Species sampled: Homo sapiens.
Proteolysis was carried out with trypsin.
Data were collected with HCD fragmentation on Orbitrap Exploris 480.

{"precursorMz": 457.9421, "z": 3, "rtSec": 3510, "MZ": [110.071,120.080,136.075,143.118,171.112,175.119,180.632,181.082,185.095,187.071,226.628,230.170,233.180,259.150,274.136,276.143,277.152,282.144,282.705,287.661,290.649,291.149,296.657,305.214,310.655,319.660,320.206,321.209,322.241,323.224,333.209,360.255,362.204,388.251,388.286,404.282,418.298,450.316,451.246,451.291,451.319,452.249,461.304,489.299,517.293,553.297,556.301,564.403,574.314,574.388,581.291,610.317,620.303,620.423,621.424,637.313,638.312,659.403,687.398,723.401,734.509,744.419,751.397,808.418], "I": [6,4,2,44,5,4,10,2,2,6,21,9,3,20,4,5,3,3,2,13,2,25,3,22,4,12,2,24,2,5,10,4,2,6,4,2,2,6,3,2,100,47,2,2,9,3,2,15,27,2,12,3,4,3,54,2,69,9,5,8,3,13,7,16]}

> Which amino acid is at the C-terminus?
K, lysine.

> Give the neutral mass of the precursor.
That works out to 1370.804 Da: (m/z − 1.00728) × 3.

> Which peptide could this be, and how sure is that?
(tmtpro)-M(ox)EGIGLK(tmtpro) [99%]

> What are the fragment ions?
451.32: y1
564.40: y2
282.71: y2^2
621.42: y3
734.51: y4
452.25: b1
581.29: b2
638.31: b3
751.40: b4
808.42: b5
517.29: b2-CH4SO
574.31: b3-CH4SO
620.30: b3-H2O
687.40: b4-CH4SO
744.42: b5-CH4SO
553.30: a2
610.32: a3
723.40: a4
143.12: int GI-CO
171.11: int GI
187.07: int EG
305.21: whole tag

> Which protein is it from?
PRA1 family protein 3 (ARL6IP5, O75915), residues 152 to 158.